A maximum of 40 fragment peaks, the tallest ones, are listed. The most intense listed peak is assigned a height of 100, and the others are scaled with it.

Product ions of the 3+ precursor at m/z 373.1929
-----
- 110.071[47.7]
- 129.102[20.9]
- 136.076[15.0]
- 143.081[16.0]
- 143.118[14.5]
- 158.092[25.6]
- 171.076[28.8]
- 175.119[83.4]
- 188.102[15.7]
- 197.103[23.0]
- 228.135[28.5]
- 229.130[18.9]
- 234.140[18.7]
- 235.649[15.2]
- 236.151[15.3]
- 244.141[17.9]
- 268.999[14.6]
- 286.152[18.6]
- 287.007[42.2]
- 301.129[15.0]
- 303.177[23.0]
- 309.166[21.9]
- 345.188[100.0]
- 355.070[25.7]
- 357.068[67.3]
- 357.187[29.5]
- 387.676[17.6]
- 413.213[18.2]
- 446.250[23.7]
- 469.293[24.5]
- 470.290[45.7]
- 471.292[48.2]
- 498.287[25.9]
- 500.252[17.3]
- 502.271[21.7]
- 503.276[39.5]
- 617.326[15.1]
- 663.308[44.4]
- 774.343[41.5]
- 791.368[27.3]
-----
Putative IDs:
1. VGAVQYSHEK [secure]
Modified residues: none; Chemical formula: C49H76N14O16; Calculated monoisotopic mass: 1116.5564 Da; Explained intensity: 24%; Bonds covered: 5 of 9; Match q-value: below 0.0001; Protein: Collagen alpha-5(VI) chain (COL6A5, A0A3Q1LXW3); Protein's organism: Bos taurus; Neutral mass: 1116.557 Da; Order not fixed by the main ion series: V1-A3, H8-K10
Fragment assignments: H immonium 110.071, a(2) 129.102, Y immonium 136.076, b(3) 228.135, y(6)-NH3++ 387.676, y(3) 413.213, y(4) 500.252, y(5) 663.308, y(6)-NH3 774.343, y(6) 791.368

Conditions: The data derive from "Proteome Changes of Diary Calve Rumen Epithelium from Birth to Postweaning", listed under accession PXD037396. The specimen is from Bos taurus. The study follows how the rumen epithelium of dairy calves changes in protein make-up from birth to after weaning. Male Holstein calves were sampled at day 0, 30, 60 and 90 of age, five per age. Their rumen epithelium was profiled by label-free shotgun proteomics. The proteins had been digested by trypsin. Tandem mass spectra were obtained on Q Exactive HF by means of HCD fragmentation.